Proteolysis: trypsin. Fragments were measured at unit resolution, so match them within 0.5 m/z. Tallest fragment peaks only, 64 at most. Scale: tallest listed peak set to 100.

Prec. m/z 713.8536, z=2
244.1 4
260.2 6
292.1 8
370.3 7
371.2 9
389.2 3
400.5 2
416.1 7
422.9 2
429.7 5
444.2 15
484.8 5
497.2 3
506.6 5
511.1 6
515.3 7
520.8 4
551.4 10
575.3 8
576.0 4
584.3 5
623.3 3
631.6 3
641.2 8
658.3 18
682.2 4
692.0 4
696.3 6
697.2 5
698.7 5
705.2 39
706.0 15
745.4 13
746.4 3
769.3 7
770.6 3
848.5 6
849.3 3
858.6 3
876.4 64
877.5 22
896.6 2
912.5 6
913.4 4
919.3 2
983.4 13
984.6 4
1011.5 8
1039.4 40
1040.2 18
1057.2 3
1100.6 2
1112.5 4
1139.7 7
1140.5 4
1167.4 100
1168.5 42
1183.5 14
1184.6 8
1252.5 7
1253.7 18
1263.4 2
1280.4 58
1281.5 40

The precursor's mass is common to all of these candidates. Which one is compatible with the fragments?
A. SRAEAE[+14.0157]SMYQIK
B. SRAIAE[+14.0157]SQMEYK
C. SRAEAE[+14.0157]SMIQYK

Best fit: A
Series b and y, matched ions: 19 for A, 7 for B and 15 for C.

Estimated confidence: 0.90
Fragment matches:
1167.4	b10+
876.4	b8+
1280.4	b11+
1168.5	b10+ isotope
1281.5	b11+ isotope
1039.4	b9+
705.2	precursor-H2O++
877.5	b8+ isotope
658.3	b6+
1040.2	b9+ isotope
444.2	b4+
1183.5	y10+
983.4	y8+
745.4	b7+
551.4	y4+
371.2	y3-NH3+
641.2	b6-NH3+
575.3	b10-H2O++
1011.5	a9+
1184.6	y10+ isotope
769.3	y6+
370.3	y3-H2O+
416.1	a4+
515.3	b5+
912.5	y7+
260.2	y2+
244.1	b2+
682.2	y5+
984.6	y8+ isotope
1112.5	y9+
913.4	y7+ isotope
497.2	b5-H2O+
746.4	b7+ isotope
1263.4	b11-NH3+